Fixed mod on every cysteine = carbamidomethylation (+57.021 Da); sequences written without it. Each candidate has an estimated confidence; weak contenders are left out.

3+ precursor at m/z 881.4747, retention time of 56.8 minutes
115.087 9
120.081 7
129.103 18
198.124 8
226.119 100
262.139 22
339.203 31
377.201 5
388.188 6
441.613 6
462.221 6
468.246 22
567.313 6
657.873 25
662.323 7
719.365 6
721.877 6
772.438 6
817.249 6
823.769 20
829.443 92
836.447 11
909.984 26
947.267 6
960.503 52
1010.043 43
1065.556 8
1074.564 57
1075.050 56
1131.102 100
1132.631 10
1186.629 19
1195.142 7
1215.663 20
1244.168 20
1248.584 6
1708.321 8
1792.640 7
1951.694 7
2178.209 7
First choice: GVPQIEVTFEIDVNGILRVTAEDK (99%)
PTMs: none | Chemical formula: C117H192N30O39 | Explained intensity: 77% | From protein: Endoplasmic reticulum chaperone BiP (HSPA5, P11021) | Position in protein: 493-516 | Taxon: Homo sapiens
Fragment assignments: internal-PQ at 226.119; y20 2+ at 1131.102; y22 3+ at 829.443; y19 2+ at 1074.564; y17 2+ at 960.503; y18 2+ at 1010.043; internal-PQI at 339.203; y16 2+ at 909.984; y12 2+ at 657.873; y2 at 262.139; internal-PQIE at 468.246; y11 at 1215.663; y21-NH3 2+ at 1186.629; a2 at 129.103; y15 2+ at 836.447; internal-PQ-CO at 198.124; y19-H2O 2+ at 1065.556; y21 2+ at 1195.142; immonium F at 120.081; y4 at 462.221; internal-PQIEV at 567.313

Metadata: The sample was obtained from Homo sapiens. Digestion enzyme: trypsin. Fragmentation type: HCD.